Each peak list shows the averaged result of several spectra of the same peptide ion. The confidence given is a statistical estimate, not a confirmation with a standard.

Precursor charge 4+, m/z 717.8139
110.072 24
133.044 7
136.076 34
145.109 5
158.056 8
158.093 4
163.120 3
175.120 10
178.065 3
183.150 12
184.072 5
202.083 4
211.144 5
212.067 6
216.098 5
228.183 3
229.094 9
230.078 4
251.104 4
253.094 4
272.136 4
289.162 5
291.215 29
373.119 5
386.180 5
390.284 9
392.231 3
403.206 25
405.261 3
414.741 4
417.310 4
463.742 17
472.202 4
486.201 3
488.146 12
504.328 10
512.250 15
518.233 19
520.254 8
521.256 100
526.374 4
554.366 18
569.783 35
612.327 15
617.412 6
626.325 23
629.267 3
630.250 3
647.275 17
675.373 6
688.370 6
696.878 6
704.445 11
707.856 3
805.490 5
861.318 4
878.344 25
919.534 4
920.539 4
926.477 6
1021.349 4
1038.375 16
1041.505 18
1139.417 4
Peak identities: {"175.120": "y1", "289.162": "y2", "403.206": "y3", "518.233": "y4", "647.275": "y5", "878.344": "y7", "1038.375": "y8", "1139.417": "y9", "417.310": "b1", "554.366": "b2", "926.477": "b5", "463.742": "b5++", "1041.505": "b6", "521.256": "b6++", "569.783": "b7++", "626.325": "b8++", "707.856": "b9++", "158.093": "y1-NH3", "272.136": "y2-NH3", "386.180": "y3-NH3", "251.104": "y4-NH3++", "629.267": "y5-H2O", "630.250": "y5-NH3", "861.318": "y7-NH3", "1021.349": "y8-NH3", "512.250": "b6-H2O++", "526.374": "a2", "183.150": "int(PI-CO)", "184.072": "int(SN-H2O)", "202.083": "int(SN)", "211.144": "int(PI)", "216.098": "int(NT)", "229.094": "int(NN)", "230.078": "int(DN)", "373.119": "int(PC[+57.0215]D)", "488.146": "int(PC[+57.0215]DD)", "110.072": "Imm-H", "133.044": "Imm-C(cam)", "136.076": "Imm-Y", "145.109": "cleaved tag"}
Shortlist:
1. [+144.1021]-K[+144.1021]HPC[+57.0215]DDPIYSNNTC[+57.0215]C[+57.0215]AEDNNR 0.99
Modified residues: an iTRAQ 4-plex tag on the N-terminus, an iTRAQ 4-plex tag on K1, carbamidomethylation on C4, carbamidomethylation on C14 and carbamidomethylation on C15
Matched intensity: 76%
Bonds covered: 15 of 20
Residues the ladder does not order: P3-D5, S10-N12, C15-A16

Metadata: organism=Plasmodium falciparum. Frag. method: HCD.